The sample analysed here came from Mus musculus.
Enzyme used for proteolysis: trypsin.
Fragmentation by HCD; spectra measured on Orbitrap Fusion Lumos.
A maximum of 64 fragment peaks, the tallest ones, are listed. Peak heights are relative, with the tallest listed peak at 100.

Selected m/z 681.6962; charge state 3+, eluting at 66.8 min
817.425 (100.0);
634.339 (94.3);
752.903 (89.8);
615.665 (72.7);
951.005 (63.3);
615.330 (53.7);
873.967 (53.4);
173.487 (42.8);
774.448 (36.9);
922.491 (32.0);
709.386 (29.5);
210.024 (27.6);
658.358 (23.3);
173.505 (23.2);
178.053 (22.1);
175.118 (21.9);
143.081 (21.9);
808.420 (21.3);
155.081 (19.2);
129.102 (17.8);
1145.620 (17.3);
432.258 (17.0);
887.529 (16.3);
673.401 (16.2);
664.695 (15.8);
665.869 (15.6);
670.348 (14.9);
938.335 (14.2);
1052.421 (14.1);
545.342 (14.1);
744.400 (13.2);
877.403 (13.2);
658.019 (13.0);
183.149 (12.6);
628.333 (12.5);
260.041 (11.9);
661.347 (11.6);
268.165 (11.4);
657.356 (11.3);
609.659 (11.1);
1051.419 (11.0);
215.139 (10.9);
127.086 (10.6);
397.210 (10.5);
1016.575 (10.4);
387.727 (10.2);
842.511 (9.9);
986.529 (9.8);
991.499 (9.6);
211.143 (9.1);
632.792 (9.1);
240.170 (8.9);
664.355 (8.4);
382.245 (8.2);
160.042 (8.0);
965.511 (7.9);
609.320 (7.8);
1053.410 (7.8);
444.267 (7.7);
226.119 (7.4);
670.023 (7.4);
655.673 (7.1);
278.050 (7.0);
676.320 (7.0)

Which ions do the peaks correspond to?
- GP-CO internal, 127.09
- b2, 143.08
- GP internal, 155.08
- y1, 175.12
- PL-CO internal, 183.15
- PL internal, 211.14
- IT internal, 215.14
- AGP internal, 226.12
- GPL internal, 268.17
- y6²⁺, 387.73
- GPLE internal, 397.21
- y3, 432.26
- y7²⁺, 444.27
- y4, 545.34
- y16³⁺, 615.33
- y16³⁺ 13C, 615.67
- y17³⁺, 634.34
- y11-NH3²⁺, 657.36
- y18³⁺, 658.02
- y18³⁺ 13C, 658.36
- y11²⁺, 665.87
- y5, 673.40
- y12²⁺, 709.39
- y13²⁺, 752.90
- y6, 774.45
- y14-H2O²⁺, 808.42
- y14²⁺, 817.43
- y15²⁺, 873.97
- y7, 887.53
- y16²⁺, 922.49
- y17²⁺, 951.01
- y18²⁺, 986.53
- y8, 1016.58
- y9, 1145.62

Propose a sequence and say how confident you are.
{"AAGPLESSGKEEITQLKER": "99%"}